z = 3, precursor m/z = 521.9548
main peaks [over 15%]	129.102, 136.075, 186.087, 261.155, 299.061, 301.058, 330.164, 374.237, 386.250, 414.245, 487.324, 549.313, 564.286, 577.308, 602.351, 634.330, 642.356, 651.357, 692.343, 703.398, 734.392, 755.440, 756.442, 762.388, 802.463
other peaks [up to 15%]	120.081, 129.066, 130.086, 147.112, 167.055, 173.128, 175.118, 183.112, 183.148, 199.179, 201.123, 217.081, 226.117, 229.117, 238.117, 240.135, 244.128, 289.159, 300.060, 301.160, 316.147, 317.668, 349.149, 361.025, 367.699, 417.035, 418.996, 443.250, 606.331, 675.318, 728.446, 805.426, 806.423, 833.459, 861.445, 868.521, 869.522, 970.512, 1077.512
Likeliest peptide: RSGLYGQVTDLLNK
Reliability: 99%
Modifications: none
Molecular formula: C68H114N20O22
Bonds covered: 11 of 13
Protein's organism: Bacillus atrophaeus
Precursor neutral mass: 1562.843 Da
Stretches of unproven order: R1-G3
Peak assignments: 762.388 = b7, 414.245 = b4, 136.075 = Imm-Y, 703.398 = y6, 577.308 = b5, 634.330 = b6, 261.155 = y2, 802.463 = y7, 734.392 = a7, 602.351 = y5, 186.087 = internal GQ, 487.324 = y4, 330.164 = internal TDL, 129.102 = y1-H2O, 549.313 = a5, 386.250 = a4, 374.237 = y3, 317.668 = b6^2, 147.112 = y1, 201.123 = internal VT, 833.459 = a8, 183.112 = internal VT-H2O, 217.081 = internal TD, 301.160 = b3, 861.445 = b8, 970.512 = y9-NH3, 229.117 = internal DL, 244.128 = y2-NH3, 289.159 = b5^2, 443.250 = internal TDLL, 173.128 = internal VT-CO, 316.147 = internal VTD, 349.149 = internal YGQ, 606.331 = a6, 130.086 = y1-NH3
Likely interfering peptide: LRSVGELLQNQFR (3+), giving 175.118 = y1, 564.286 = y4, 642.356 = b6, 692.343 = y5, 755.440 = b7, 805.426 = y6, 868.521 = b8

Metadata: This one is from Bacillus atrophaeus ATCC 9372. Recorded for this sample: strain: ATCC 9372; material: spores; extract: SDS-PAGE single band, trypsin digest. The proteins had been digested by trypsin. Acquisition was done on Q Exactive HF.